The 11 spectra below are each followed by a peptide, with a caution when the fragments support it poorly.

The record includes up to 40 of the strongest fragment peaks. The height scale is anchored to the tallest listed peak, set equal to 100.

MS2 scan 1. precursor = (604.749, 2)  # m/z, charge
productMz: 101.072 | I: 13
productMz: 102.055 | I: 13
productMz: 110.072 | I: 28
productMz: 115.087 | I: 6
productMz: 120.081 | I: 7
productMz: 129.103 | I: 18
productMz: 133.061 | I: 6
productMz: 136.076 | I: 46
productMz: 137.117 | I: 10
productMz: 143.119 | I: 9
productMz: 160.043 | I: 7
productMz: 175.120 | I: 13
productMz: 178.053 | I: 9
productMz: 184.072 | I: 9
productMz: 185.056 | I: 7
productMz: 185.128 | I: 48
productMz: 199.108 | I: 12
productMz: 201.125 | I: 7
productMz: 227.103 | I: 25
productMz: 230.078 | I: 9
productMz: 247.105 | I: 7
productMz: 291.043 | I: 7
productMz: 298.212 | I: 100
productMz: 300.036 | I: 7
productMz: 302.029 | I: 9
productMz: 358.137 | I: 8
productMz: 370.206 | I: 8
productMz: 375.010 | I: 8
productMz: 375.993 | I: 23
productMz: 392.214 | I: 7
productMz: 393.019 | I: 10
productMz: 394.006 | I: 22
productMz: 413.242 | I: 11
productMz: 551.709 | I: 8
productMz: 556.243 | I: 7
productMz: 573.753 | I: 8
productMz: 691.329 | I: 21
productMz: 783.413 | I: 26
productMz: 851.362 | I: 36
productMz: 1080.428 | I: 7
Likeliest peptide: NDQC(cam)YDDIR(+10)
Assignment confidence: 99%
Modified residues: carbamidomethylation on C4 and a heavy SILAC label on R9
Calculated mass: 1207.4803 Da
Cleavages seen: 6 of 8
Fragment assignments: 185.128 = y1, 298.212 = y2, 413.242 = y3, 691.329 = y5, 851.362 = y6, 230.078 = b2, 358.137 = b3, 101.072 = Q immonium, 136.076 = Y immonium

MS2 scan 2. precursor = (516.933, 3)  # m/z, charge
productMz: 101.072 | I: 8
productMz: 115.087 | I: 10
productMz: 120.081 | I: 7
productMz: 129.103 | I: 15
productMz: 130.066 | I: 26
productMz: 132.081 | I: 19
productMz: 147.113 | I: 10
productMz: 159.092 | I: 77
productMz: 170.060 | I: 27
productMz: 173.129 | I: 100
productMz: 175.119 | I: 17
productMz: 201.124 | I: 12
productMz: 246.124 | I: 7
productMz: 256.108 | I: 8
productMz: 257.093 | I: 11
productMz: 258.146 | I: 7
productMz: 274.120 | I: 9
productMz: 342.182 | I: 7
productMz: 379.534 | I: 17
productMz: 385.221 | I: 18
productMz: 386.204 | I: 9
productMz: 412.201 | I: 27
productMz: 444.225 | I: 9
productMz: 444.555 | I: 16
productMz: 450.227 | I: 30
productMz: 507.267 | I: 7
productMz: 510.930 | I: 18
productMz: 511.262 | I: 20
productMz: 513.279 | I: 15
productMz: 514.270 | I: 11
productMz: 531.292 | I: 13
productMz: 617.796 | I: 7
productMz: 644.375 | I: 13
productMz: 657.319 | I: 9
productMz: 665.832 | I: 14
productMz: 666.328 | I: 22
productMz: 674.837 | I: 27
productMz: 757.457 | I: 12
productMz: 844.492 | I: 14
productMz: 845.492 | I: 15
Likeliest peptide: SLPDLGLRQENIR with a calcium ion in place of two protons (+37.947 Da); the site is not settled
Assignment confidence: 30%
Fragment assignments: 175.119 = y1, 531.292 = y4, 674.837 = y11^2, 450.227 = y11^3, 201.124 = b2, 385.221 = y3-NH3, 513.279 = y4-H2O, 514.270 = y4-NH3, 617.796 = y10-NH3^2, 665.832 = y11-H2O^2, 666.328 = y11-NH3^2, 173.129 = a2, 510.930 = precursor-H2O^3, 511.262 = precursor-NH3^3, 101.072 = Q immonium

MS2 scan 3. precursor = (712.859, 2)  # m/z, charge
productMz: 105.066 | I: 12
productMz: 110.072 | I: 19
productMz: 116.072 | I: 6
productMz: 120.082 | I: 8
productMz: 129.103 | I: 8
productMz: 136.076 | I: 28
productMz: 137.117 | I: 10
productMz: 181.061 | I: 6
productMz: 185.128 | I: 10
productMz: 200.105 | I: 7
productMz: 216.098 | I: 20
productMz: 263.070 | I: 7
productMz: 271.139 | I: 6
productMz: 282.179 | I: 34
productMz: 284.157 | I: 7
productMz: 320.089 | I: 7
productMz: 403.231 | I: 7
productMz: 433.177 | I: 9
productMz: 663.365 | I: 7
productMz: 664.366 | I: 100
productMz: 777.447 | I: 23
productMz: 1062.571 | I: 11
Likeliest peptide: SQM(ox)DGLIPGVEPR(+10)
Assignment confidence: 99%
Modified residues: oxidation on M3 and a heavy SILAC label on R13
Calculated mass: 1423.7005 Da
Cleavages seen: 6 of 12
Fragment assignments: 185.128 = y1, 282.179 = y2, 664.366 = y6, 777.447 = y7, 1062.571 = y10, 216.098 = b2, 263.070 = M(ox)D internal, 320.089 = M(ox)DG internal, 433.177 = M(ox)DGL internal

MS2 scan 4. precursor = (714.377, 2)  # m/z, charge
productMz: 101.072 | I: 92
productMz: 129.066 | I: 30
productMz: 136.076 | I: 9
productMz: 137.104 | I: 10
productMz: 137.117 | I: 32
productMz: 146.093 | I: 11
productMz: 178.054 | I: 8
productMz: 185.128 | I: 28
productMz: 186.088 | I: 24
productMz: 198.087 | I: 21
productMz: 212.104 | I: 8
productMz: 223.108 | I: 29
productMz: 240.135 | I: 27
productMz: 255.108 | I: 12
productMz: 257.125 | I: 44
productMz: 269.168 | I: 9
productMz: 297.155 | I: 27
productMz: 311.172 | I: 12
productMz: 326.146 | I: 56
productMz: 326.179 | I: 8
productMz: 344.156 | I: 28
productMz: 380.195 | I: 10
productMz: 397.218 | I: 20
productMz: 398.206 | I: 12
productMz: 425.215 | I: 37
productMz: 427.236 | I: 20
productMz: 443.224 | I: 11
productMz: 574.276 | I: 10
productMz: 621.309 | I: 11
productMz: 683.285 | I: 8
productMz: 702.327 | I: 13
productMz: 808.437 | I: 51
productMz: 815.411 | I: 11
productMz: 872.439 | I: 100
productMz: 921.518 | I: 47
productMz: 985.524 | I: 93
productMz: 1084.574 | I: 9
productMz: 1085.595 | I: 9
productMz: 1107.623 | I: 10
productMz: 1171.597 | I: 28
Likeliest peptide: AGQSVIGLQM(ox)GTNK(+8)
Assignment confidence: 99%
Modified residues: oxidation on M10 and a heavy SILAC label on K14
Calculated mass: 1426.7330 Da
Cleavages seen: 10 of 13
Fragment assignments: 269.168 = y2, 427.236 = y4, 574.276 = y5, 702.327 = y6, 815.411 = y7, 872.439 = y8, 985.524 = y9, 1084.574 = y10, 129.066 = b2, 257.125 = b3, 344.156 = b4, 443.224 = b5, 137.117 = y1-H2O, 808.437 = y8-CH4SO, 921.518 = y9-CH4SO, 1107.623 = y11-CH4SO, 326.146 = b4-H2O, 425.215 = b5-H2O, 101.072 = a2, 186.088 = GQ internal

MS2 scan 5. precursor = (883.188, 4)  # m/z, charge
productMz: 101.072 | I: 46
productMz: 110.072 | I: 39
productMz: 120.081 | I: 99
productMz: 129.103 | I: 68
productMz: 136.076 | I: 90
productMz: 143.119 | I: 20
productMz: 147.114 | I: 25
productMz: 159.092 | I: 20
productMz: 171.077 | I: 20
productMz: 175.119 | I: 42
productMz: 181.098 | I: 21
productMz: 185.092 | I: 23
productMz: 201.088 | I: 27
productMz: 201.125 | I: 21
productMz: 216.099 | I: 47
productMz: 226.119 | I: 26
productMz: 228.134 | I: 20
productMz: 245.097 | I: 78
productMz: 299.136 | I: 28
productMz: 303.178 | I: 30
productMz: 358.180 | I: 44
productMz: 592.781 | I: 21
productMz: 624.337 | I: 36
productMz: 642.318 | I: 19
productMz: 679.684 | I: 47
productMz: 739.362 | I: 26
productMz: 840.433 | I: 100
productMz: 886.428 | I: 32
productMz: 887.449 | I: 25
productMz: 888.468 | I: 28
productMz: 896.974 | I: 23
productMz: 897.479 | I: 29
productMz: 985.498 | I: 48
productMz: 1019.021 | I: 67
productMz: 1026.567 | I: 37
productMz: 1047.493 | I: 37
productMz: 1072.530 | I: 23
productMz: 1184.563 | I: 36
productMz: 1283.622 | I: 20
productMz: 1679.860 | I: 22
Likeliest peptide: (cam)-IGEGMLADFVSQTSPM(ox)IPSIVVHC(cam)VNEIEQR
Assignment confidence: 25%
Fragment assignments: 175.119 = y1, 303.178 = y2, 1047.493 = y8, 592.781 = y9^2, 1283.622 = y10, 642.318 = y10^2, 1679.860 = y14, 840.433 = y14^2, 896.974 = y15^2, 1019.021 = y17^2, 679.684 = y17^3, 228.134 = b2, 888.468 = y15-NH3^2, 143.119 = a1, 185.092 = SP internal, 201.125 = SI internal, 216.099 = SQ internal, 245.097 = PM(ox) internal, 358.180 = PM(ox)I internal, 101.072 = Q immonium, 110.072 = H immonium, 120.081 = F immonium, 897.479 = y15^2 M+1

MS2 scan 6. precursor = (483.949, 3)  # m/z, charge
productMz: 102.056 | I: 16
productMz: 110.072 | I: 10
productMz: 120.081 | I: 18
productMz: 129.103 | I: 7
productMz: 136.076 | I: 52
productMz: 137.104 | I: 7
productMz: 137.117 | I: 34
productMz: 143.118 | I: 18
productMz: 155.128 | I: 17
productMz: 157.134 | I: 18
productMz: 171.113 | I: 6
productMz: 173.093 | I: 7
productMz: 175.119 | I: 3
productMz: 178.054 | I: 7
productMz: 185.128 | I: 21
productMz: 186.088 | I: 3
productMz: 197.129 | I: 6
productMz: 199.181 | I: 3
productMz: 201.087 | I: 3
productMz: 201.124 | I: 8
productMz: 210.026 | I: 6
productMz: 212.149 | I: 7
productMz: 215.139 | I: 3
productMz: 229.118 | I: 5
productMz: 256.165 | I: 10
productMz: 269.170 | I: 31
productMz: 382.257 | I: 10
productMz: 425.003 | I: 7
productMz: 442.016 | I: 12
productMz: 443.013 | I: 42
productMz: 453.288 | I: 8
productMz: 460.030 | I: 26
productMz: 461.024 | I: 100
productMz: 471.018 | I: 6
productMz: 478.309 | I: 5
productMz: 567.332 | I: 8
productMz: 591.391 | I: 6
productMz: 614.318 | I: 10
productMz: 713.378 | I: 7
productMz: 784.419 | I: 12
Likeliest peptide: LK(+8)EVLEYNAIGGK(+8)
Assignment confidence: 99%
Modified residues: a heavy SILAC label on K2 and a heavy SILAC label on K13
Calculated mass: 1448.8210 Da
Cleavages seen: 8 of 12
Fragment assignments: 155.128 = y1, 212.149 = y2, 269.170 = y3, 382.257 = y4, 453.288 = y5, 567.332 = y6, 478.309 = b4, 591.391 = b5, 137.117 = y1-H2O, 713.378 = y7-NH3, 102.056 = E immonium, 136.076 = Y immonium

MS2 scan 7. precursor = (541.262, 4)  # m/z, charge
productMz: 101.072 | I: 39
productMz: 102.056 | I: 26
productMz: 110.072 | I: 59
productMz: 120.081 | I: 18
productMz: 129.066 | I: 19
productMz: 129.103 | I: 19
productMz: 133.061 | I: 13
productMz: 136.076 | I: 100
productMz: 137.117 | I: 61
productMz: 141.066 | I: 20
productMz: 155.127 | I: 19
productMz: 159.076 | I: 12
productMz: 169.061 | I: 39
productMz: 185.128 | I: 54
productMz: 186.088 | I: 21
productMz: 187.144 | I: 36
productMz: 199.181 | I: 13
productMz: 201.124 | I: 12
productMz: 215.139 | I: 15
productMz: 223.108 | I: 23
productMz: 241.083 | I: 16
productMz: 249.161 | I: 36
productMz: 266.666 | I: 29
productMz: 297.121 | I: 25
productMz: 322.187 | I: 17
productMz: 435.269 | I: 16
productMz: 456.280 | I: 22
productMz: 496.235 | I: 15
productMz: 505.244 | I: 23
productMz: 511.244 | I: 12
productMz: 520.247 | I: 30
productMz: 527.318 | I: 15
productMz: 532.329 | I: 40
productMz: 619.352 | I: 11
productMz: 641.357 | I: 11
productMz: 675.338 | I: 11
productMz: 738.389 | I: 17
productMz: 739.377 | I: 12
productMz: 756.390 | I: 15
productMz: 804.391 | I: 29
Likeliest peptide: EGQEDQGLTK(+8)DYGNSPLHR(+10)
Assignment confidence: 90%
Modified residues: a heavy SILAC label on K10 and a heavy SILAC label on R19
Calculated mass: 2161.0155 Da
Cleavages seen: 6 of 18
Fragment assignments: 185.128 = y1, 322.187 = y2, 435.269 = y3, 532.329 = y4, 266.666 = y4^2, 619.352 = y5, 738.389 = y13^2, 169.061 = b2-H2O, 297.121 = b3-H2O, 102.056 = a1, 159.076 = a2, 186.088 = GQ internal, 187.144 = LT-CO internal, 215.139 = LT internal, 101.072 = Q immonium, 110.072 = H immonium, 136.076 = Y immonium

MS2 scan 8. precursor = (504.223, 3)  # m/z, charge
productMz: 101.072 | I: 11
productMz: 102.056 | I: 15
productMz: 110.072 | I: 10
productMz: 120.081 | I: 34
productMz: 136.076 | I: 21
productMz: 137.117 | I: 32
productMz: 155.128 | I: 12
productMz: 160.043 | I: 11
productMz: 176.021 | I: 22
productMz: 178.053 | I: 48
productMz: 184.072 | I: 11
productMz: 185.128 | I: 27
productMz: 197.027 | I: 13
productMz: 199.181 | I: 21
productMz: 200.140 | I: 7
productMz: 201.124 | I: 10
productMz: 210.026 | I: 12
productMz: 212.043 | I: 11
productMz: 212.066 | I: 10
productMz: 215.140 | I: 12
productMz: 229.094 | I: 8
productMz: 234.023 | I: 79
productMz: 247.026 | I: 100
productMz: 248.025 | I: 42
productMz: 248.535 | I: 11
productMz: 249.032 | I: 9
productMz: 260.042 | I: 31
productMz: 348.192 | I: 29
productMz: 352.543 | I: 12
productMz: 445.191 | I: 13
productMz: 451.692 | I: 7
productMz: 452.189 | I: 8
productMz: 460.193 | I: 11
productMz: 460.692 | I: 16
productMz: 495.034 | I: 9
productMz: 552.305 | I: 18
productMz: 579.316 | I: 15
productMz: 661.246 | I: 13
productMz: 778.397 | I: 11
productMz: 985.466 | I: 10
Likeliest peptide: none found

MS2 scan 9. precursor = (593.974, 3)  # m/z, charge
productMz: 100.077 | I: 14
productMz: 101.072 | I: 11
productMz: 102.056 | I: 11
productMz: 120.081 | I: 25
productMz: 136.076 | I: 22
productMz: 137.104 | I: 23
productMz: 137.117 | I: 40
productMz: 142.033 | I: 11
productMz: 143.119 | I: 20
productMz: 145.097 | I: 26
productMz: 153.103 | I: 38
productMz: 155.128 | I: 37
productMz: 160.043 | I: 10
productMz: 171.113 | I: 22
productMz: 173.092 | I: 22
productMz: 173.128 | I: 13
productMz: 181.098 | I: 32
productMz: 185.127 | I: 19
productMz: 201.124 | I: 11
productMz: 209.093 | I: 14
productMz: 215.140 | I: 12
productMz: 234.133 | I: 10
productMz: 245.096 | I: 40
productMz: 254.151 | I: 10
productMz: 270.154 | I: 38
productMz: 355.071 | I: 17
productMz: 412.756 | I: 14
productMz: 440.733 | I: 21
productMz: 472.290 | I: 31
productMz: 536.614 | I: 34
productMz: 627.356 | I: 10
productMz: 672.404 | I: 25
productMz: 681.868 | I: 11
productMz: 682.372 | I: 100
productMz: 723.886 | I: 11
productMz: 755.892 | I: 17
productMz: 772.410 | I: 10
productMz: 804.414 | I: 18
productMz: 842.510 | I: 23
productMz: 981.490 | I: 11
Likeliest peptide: ATPM(ox)PSR(+10)PSTTPFIDK(+8)
Assignment confidence: 75%
Fragment assignments: 155.128 = y1, 270.154 = y2, 627.356 = y5, 682.372 = y12^2, 804.414 = y14^2, 536.614 = y14^3, 173.092 = b2, 755.892 = b14^2, 137.117 = y1-H2O, 145.097 = a2, 120.081 = F immonium

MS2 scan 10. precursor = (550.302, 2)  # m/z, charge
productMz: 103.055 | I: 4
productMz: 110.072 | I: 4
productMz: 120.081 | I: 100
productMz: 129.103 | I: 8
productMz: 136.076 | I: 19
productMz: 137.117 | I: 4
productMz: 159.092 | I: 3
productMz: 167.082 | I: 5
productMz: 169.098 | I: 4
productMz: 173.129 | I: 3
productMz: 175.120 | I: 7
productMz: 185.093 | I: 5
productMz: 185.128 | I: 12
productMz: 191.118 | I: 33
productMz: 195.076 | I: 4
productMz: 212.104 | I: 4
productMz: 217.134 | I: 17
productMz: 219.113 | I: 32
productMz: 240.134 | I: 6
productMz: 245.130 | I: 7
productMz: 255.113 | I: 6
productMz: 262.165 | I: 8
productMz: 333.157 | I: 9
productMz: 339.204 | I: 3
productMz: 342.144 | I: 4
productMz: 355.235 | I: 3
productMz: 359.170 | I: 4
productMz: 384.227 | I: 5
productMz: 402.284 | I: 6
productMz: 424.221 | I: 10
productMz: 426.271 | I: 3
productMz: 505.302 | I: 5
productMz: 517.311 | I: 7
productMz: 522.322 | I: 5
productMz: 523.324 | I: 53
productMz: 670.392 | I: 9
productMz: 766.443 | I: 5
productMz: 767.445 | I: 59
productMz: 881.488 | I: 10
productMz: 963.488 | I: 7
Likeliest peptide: FANPFPAAVR(+10)
Assignment confidence: 99%
Modified residues: a heavy SILAC label on R10
Calculated mass: 1098.5850 Da
Cleavages seen: 7 of 9
Fragment assignments: 185.128 = y1, 355.235 = y3, 426.271 = y4, 523.324 = y5, 262.165 = y5^2, 670.392 = y6, 767.445 = y7, 384.227 = y7^2, 881.488 = y8, 219.113 = b2, 333.157 = b3, 191.118 = a2, 169.098 = PA internal, 212.104 = NP internal, 217.134 = PF-CO internal, 240.134 = PAA internal, 245.130 = PF internal, 339.204 = PAAV internal, 359.170 = NPF internal, 120.081 = F immonium

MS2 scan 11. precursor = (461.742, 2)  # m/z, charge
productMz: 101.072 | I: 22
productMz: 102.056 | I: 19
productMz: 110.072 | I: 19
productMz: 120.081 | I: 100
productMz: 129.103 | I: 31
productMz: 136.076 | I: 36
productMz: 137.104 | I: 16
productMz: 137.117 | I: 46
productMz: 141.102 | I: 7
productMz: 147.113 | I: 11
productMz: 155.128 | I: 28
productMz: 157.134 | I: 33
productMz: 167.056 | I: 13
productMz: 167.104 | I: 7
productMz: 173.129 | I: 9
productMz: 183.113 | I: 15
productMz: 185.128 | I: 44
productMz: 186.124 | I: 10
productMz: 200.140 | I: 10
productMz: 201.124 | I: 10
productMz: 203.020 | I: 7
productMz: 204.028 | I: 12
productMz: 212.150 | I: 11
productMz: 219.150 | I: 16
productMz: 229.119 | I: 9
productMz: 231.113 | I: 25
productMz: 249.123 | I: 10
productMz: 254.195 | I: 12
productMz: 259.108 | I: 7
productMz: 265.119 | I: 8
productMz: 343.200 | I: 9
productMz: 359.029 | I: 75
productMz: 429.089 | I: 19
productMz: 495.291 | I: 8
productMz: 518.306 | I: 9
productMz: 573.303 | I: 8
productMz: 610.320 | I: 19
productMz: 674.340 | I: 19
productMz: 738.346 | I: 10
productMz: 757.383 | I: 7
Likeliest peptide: unidentified

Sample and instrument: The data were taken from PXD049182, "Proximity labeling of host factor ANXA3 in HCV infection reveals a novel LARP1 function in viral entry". The sample: organism: Homo sapiens; hepatitis C virus; strain: Huh7.5; material: cell lysate streptavidin pull-down; extract: biotinylated proteins, streptavidin enrichment, in-gel trypsin digest. Peptides were produced with trypsin as the protease. Instrument: Q Exactive, HCD.